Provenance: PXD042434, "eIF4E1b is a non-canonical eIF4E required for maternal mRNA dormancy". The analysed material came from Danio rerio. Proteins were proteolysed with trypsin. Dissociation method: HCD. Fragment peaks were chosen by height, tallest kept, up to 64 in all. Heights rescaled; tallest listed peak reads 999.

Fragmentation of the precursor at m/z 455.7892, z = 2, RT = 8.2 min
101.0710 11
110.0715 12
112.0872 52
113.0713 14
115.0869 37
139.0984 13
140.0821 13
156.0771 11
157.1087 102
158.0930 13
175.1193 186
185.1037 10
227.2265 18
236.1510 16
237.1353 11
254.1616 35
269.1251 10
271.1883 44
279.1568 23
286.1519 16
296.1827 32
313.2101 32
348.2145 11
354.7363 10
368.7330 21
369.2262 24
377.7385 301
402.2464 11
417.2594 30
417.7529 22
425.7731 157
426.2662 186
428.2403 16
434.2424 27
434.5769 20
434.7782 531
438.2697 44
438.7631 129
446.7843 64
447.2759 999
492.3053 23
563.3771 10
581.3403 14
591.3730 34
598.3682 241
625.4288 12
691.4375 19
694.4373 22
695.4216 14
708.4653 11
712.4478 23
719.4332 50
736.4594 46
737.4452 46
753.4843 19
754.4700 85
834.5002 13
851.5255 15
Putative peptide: RRPVVQR (95%)
Elemental formula: C38H71N17O9 | Calculated mass: 909.5621 Da | Precursor mass error: +2.0 ppm | Bonds covered: 4 of 6 | Observed mass: 909.564 Da
Annotation:
175.12  y1
402.25  y3
598.37  y5
754.47  y6
377.74  y6++
313.21  b2
736.46  b6
368.73  b6++
157.11  y1-H2O
158.09  y1-NH3
286.15  y2-NH3
581.34  y5-NH3
737.45  y6-NH3
369.23  y6-NH3++
296.18  b2-NH3
492.31  b4-NH3
591.37  b5-NH3
719.43  b6-NH3
708.47  a6
446.78  prec-H2O++
447.28  prec-NH3++
254.16  internal RP
101.07  imm. Q
112.09  imm. R-NH3